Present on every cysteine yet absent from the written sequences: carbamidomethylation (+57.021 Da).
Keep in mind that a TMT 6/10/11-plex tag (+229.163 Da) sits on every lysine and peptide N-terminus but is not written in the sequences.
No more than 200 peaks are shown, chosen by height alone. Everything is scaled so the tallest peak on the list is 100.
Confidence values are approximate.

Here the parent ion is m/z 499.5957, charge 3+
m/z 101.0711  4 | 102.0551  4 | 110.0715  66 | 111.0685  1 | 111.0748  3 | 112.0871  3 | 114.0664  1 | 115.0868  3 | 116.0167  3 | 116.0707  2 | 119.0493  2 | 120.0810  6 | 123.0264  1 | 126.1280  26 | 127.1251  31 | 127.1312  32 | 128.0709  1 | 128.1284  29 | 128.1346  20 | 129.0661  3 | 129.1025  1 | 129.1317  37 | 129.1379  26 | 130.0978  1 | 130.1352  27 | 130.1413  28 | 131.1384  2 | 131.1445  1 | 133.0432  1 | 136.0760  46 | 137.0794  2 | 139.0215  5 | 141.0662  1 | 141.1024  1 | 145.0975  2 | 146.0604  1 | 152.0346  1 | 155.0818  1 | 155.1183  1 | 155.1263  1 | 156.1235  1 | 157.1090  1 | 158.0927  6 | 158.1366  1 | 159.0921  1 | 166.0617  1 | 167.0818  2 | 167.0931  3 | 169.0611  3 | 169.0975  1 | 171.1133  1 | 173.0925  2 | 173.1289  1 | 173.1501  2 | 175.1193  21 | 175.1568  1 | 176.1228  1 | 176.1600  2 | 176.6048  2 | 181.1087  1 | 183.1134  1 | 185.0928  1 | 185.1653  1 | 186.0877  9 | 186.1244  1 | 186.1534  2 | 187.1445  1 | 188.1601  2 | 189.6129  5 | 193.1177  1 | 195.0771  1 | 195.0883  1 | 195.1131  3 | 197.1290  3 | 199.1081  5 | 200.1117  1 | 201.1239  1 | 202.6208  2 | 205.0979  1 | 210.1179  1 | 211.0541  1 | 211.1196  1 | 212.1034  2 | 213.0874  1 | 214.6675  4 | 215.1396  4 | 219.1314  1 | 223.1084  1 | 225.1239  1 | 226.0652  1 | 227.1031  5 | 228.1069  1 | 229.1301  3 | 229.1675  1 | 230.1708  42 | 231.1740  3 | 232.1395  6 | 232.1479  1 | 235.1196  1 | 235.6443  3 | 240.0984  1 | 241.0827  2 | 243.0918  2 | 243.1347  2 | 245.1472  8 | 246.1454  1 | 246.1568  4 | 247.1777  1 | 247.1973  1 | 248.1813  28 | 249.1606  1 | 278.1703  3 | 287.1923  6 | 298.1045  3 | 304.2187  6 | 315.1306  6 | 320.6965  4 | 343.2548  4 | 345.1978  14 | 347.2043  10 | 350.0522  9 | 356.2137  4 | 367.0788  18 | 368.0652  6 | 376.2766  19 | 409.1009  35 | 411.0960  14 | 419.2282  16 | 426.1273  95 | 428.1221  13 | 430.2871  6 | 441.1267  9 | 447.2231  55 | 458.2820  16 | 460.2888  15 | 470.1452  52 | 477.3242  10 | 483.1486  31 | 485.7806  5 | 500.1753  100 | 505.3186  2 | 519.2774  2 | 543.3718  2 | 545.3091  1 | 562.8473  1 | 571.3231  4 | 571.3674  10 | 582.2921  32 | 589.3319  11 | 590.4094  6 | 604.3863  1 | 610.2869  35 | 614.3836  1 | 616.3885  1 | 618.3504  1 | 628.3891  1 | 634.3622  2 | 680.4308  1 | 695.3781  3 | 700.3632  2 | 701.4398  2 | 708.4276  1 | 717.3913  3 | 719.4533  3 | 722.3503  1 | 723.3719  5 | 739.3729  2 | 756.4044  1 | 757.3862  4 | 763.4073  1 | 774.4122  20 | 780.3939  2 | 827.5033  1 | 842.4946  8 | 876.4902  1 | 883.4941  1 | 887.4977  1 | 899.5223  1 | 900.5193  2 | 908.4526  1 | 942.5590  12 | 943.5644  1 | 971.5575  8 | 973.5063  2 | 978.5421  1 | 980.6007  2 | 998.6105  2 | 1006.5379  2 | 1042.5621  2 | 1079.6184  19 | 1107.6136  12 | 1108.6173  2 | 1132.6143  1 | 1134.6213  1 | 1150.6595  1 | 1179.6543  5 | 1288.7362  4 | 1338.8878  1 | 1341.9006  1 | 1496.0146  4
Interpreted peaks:
  101.0711 Imm-Q
  102.0551 Imm-E
  112.0871 Imm-R-NH3
  126.1280 reporter
  127.1251 reporter
  127.1312 reporter
  128.1284 reporter
  128.1346 reporter
  129.1317 reporter
  129.1379 reporter
  130.1352 reporter
  130.1413 reporter
  131.1384 reporter
  131.1445 reporter
  133.0432 Imm-C(cam)
  136.0760 Imm-Y
  137.0794 Imm-Y iso1
  157.1090 y1-H2O
  158.0927 y1-NH3
  175.1193 y1
  176.1228 y1 iso1
  229.1301 y2-NH3
  230.1708 intact tag
  231.1740 intact tag iso1
  246.1568 y2
  287.1923 b1
  315.1306 GQE internal
  347.2043 y3
  419.2282 a2
  447.2231 b2
  460.2888 y4
  571.3231 y5-H2O
  582.2921 a3
  589.3319 y5
  610.2869 b3
  695.3781 a4
  700.3632 y6-NH3
  717.3913 y6
  723.3719 b4
  756.4044 y7-H2O
  757.3862 y7-NH3
  774.4122 y7
  780.3939 b5
  887.4977 y8
  908.4526 b6
Peptide: GCYIGQELTAR
Posterior probability: 0.99
Elemental formula: C61[13C]4H106N17[15N]O20S
Theoretical neutral mass: 1495.7656 Da
Mass error: -0.2 ppm
Intensity explained: 42%
From protein: Iron-sulfur cluster assembly factor IBA57, mitochondrial (IBA57, Q5T440)
Protein positions: 258-268
Organism: Homo sapiens
Residues whose order the peaks leave open: none

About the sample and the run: Sample: Homo sapiens. Conditions of this sample: strain: iPSC line with NKX2-1 GFP and SFTPC tdTomato reporters; material: iPSC-derived alveolar epithelial type 2 cells; genotype: doxycycline-inducible KRAS G12D in AAVS1; extract: whole proteome; tmt mix: doxycycline vs vehicle. Digestion of the proteins employed trypsin. These spectra were measured on Q Exactive HF-X. Multiply charged fragments may be listed at their singly charged m/z, since the data were charge-deconvoluted.